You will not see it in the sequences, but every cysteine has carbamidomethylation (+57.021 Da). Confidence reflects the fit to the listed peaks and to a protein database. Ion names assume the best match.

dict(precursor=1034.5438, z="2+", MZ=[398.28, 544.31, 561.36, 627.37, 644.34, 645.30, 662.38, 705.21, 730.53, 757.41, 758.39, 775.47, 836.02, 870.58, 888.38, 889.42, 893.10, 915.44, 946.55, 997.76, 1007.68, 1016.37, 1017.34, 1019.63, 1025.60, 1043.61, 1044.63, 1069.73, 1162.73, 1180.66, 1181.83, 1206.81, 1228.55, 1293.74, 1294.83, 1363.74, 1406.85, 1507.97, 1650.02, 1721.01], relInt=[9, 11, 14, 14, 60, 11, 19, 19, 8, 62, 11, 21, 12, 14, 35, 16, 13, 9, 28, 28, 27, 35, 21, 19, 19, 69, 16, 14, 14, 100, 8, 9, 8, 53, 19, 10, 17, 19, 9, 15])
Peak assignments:
b(4): 398.28
b(5)-17: 544.31
b(5): 561.36
b(6)-18: 644.34
b(6): 662.38
b(7)-18: 757.41
b(7): 775.47
y(17)^2+: 836.02
b(8)-18: 870.58
b(8): 888.38
b(8) 13C: 889.42
y(18)^2+: 893.10
y(11): 946.55
b(9)-18: 1007.68
y(12): 1043.61
y(12) 13C: 1044.63
b(11)-17 or y(13)-18: 1162.73
y(13): 1180.66
y(13) 13C: 1181.83
y(14): 1293.74
y(14) 13C: 1294.83
b(13): 1363.74
y(15): 1406.85
y(16): 1507.97
b(16): 1650.02
b(17): 1721.01
Peptide call: (+26)-SGLNYTILHPGALTNAAGSGK
Match confidence: highly likely
Modifications: an acetaldehyde adduct on the N-terminus
Error: -0.9 ppm
Intensity explained: 75%
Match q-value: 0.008
Observed mass: 2067.073 Da
Order taken from the database: S1-L3, G11-L13, T14-A16, G18-K21

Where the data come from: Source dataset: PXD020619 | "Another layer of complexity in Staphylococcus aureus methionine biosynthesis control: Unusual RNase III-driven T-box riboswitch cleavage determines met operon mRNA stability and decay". The material is from Staphylococcus aureus subsp. aureus str. Newman. Experimental condition: strain: Newman; material: cells; medium: chemically defined medium without methionine; treatment: methionine addition after methionine deprivation; dose: 10 mM methionine. Proteins were digested with trypsin. Expect fragment mass errors of up to 0.5 m/z.